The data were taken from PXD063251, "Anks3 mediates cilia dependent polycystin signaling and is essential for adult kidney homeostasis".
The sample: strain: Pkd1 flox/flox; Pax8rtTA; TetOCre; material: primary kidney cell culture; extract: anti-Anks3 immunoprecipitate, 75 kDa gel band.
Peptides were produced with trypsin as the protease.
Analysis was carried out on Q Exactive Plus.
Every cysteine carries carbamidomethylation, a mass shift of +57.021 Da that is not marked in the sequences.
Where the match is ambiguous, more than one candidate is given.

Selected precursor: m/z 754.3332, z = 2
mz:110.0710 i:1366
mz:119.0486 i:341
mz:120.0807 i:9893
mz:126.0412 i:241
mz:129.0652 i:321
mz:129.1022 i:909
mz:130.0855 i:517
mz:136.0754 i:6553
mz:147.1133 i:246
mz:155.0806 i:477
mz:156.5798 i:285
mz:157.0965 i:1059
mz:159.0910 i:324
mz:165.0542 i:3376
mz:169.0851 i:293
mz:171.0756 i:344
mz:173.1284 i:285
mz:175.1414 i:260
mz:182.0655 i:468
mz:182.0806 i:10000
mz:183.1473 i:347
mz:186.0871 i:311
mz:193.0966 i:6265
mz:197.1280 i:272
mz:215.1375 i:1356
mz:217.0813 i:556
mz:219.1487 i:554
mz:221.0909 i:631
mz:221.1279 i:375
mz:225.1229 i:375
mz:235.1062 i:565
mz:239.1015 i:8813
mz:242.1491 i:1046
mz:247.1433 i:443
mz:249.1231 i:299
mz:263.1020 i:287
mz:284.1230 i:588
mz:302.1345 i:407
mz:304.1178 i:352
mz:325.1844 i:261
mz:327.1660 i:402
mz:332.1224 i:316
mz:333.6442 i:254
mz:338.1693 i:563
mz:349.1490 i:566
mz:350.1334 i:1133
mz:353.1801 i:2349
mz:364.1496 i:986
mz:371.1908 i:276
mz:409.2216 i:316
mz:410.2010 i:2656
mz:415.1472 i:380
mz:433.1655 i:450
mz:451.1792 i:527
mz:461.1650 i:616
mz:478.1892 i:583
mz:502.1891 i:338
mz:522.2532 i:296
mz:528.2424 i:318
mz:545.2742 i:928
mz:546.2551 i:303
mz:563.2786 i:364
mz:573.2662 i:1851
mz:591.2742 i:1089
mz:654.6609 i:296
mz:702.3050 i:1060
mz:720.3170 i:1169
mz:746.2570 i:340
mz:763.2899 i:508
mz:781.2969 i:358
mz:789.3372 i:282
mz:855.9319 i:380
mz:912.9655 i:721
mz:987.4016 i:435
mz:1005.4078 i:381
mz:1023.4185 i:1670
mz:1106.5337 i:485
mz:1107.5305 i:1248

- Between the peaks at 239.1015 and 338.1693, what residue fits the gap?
  Spacing 99.0678 -> valine (V), residue mass 99.0684.

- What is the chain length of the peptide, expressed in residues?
  A total of 13 residues.

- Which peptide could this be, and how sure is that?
  1. ELQGYESTDFVGY	99%

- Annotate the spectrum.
    182.08 y(1)
  239.10 y(2)
  338.17 y(3)
  371.19 b(3)
  591.27 b(5)
  720.32 b(6)
  1023.42 b(9)
  221.09 y(2)-H2O
  225.12 b(2)-H2O
  353.18 b(3)-H2O
  410.20 b(4)-H2O
  573.27 b(5)-H2O
  702.31 b(6)-H2O
  789.34 b(7)-H2O
  1005.41 b(9)-H2O
  215.14 a(2)
  563.28 a(5)
  129.10 int VG-CO
  157.10 int VG
  186.09 int QG
  217.08 int ES
  219.15 int FV-CO
  235.11 int DF-CO
  242.15 int LQ
  247.14 int FV
  263.10 int DF
  332.12 int GYE-H2O
  349.15 int QGY
  350.13 int GYE
  364.15 int TDF
  451.18 int STDF
  478.19 int QGYE
  120.08 immonium F
  136.08 immonium Y